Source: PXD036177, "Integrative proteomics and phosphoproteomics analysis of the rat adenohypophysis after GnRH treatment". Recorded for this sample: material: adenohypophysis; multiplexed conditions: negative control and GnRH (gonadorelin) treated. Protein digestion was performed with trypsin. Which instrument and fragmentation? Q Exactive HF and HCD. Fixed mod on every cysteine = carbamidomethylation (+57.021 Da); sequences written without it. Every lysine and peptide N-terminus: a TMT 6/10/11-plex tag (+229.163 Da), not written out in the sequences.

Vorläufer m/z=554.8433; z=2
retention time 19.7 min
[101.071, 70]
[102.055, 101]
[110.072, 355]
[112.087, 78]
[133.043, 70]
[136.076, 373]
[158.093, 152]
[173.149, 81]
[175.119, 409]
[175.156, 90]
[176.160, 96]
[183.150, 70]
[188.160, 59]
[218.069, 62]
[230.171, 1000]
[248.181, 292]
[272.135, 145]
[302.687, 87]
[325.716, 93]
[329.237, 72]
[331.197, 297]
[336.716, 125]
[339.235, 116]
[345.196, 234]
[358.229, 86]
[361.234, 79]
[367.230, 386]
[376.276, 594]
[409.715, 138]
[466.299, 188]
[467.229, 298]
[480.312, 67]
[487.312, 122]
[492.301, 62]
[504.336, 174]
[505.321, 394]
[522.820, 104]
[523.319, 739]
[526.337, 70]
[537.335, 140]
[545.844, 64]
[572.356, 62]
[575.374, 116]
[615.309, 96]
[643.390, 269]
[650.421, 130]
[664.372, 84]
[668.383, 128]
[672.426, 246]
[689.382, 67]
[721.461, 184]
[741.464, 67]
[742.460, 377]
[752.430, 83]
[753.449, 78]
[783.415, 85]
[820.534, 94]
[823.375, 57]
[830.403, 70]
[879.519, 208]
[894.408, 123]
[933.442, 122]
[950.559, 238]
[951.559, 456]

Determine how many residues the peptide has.
9 amino acid residues.

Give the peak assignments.
y1 175.12; y6 572.36; y7 643.39; y8 742.46; b1 367.23; b2 466.30; b3 537.34; b4 650.42; b4^2 325.72; b5 721.46; b5^2 361.23; b6 820.53; y1-NH3 158.09; y3-NH3 272.14; a1 339.24; prec-H2O^2 545.84; H immonium 110.07; R-NH3 immonium 112.09; intact tag 230.17

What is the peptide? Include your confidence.
HVALAVGGR (prob. 99%)
Further peaks fit a co-eluting peptide: M[Oxidation]EESTAVPAQK, 3+, precursor 555.64. Ions: y1 376.28; y2 504.34; y3 575.37; y4 672.43; b5 823.38; b6 894.41